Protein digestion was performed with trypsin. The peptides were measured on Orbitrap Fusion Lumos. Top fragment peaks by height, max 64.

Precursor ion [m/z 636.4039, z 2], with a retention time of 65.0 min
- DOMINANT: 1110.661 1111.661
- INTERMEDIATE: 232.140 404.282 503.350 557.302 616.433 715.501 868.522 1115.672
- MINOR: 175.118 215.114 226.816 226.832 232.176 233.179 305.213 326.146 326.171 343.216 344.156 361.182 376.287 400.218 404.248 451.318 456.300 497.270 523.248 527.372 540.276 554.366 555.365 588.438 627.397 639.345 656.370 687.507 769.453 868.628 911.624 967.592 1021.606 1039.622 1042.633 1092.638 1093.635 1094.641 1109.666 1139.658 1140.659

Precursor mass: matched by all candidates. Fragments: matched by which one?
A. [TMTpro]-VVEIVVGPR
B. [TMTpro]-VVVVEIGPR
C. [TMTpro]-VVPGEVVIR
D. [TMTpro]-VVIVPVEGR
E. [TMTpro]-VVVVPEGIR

Select D ([TMTpro]-VVIVPVEGR). Match counts for b and y ions: 5 for A, 5 for B, 5 for C, 12 for D and 5 for E.

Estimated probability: 99%
Marked peaks:
m/z 175.12: y1
m/z 215.11: y2-NH3
m/z 232.14: y2
m/z 305.21: intact tag
m/z 326.17: internal PVE
m/z 344.16: y3-NH3
m/z 361.18: y3
m/z 376.29: a1
m/z 404.28: b1
m/z 503.35: b2
m/z 540.28: y5-NH3
m/z 557.30: y5
m/z 588.44: a3
m/z 616.43: b3
m/z 627.40: prec-H2O^2+
m/z 639.35: y6-NH3
m/z 656.37: y6
m/z 687.51: a4
m/z 715.50: b4
m/z 769.45: y7
m/z 868.52: y8
m/z 911.62: b6